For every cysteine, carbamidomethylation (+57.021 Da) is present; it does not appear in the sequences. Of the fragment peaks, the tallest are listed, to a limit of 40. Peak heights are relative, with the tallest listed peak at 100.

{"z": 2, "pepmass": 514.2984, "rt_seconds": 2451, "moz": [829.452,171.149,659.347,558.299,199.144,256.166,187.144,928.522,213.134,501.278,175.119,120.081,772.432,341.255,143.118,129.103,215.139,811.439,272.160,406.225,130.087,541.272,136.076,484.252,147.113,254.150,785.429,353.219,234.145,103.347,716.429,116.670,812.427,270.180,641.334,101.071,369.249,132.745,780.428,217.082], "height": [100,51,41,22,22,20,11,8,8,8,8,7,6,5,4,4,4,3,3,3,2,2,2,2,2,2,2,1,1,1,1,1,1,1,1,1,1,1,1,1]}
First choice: VVGLTGPTQR
Probability: 0.99
PTMs: none
Calculated mass: 1026.5822 Da
Error: +0.1 ppm
Backbone bonds with an ion: 7 of 9
Protein's organism: Stylophora pistillata
Order taken from the database: P7-Q9
Ion assignments: [(175.12, "y1"), (501.28, "y4"), (558.30, "y5"), (659.35, "y6"), (772.43, "y7"), (829.45, "y8"), (928.52, "y9"), (199.14, "b2"), (256.17, "b3"), (369.25, "b4"), (484.25, "y4-17"), (541.27, "y5-17"), (641.33, "y6-18"), (811.44, "y8-18"), (812.43, "y8-17"), (406.23, "y8-18^2"), (171.15, "a2"), (341.26, "a4"), (187.14, "int(LT-28)"), (215.14, "int(LT)"), (254.15, "int(GLT-18)"), (270.18, "int(VGL)"), (272.16, "int(GLT)"), (101.07, "Q immonium")]

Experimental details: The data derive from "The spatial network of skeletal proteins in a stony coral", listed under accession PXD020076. The sample comes from Stylophora pistillata. Sample details: material: skeleton (cleaned skeletal powder); treatment: BS3 cross-linking; extract: EDTA-soluble skeletal organic matrix. Peptides were produced with trypsin as the protease. The spectra were recorded on Q Exactive HF.